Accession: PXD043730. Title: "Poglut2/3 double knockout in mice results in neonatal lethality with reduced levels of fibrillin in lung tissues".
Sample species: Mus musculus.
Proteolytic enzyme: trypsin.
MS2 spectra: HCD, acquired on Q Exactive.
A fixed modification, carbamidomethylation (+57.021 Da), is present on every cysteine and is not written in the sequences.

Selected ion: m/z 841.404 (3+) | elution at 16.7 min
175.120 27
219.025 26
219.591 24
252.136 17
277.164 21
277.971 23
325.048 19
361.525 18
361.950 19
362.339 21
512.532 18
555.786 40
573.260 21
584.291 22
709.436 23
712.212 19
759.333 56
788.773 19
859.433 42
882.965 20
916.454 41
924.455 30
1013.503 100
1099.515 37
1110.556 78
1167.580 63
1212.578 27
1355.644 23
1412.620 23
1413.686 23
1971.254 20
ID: GESGNKGEPGSVGAQGPPGPSGEEGKR, 0.90
Formula: C102H164N34O41; Cleavages seen: 9 of 26; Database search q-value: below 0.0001; Protein's organism: Mus musculus; Neutral mass: 2521.190 Da; Order not fixed by the main ion series: G1-K6, G7-E8, P9-V12, G13-Q15, P20-K26
Explained peaks: y1 = 175.12, y8 = 859.43, y9 = 916.45, y10 = 1013.50, y11 = 1110.56, y11^2 = 555.79, y12 = 1167.58, y12^2 = 584.29, b6 = 573.26, b8 = 759.33, b12 = 1099.52, b15 = 1355.64, b16 = 1412.62, int. GPP = 252.14